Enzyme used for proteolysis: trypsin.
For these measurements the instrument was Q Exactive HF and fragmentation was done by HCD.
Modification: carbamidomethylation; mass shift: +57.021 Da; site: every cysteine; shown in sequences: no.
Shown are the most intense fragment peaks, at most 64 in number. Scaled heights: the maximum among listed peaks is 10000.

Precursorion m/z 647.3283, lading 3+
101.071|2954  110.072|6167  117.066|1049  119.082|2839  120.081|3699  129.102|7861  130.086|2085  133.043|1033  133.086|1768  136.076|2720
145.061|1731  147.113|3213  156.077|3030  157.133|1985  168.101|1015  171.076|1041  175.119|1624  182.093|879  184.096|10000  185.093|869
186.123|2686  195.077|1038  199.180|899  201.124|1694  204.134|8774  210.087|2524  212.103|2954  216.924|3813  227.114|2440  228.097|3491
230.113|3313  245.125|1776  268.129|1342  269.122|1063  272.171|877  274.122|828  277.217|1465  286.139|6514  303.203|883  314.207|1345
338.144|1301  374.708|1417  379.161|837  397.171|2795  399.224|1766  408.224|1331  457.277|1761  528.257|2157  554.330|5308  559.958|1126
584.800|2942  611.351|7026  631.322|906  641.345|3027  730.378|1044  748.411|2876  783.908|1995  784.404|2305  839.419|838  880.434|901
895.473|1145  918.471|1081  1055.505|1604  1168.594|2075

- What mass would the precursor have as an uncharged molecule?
  The expression (m/z − 1.00728) × 3 evaluates to 1938.963 Da.

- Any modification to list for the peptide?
  Yes, list succinylation on K6.

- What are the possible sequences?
  GSTQGK(+100.02)ILCFHGPPGVGK
ID confidence: 99%

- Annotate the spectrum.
  101.071: Imm-Q
110.072: Imm-H
117.066: a2
120.081: Imm-F
129.102: y1-18
130.086: y1-17
133.043: Imm-C(cam)
145.061: b2
147.113: y1
186.123: y2-18
204.134: y2
212.103: int TQ-18
228.097: b3-18
230.113: int TQ
274.122: int LC
286.139: int GK(+100.02)
303.203: y3
374.708: y8^2+
399.224: int GK(+100.02)I
408.224: int PPGVG
457.277: y5
528.257: y10^2+
554.330: y6
584.800: y11^2+
611.351: y7
641.345: y12^2+
748.411: y8
783.908: y14^2+
784.404: y14^2+ 13C
839.419: y15-17^2+
895.473: y9
1055.505: y10
1168.594: y11

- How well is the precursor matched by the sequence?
  Calc. m/z 647.3280, error +0.5 ppm.

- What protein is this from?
  Lon protease homolog, mitochondrial (Lonp1, Q8CGK3), residues 501 to 518.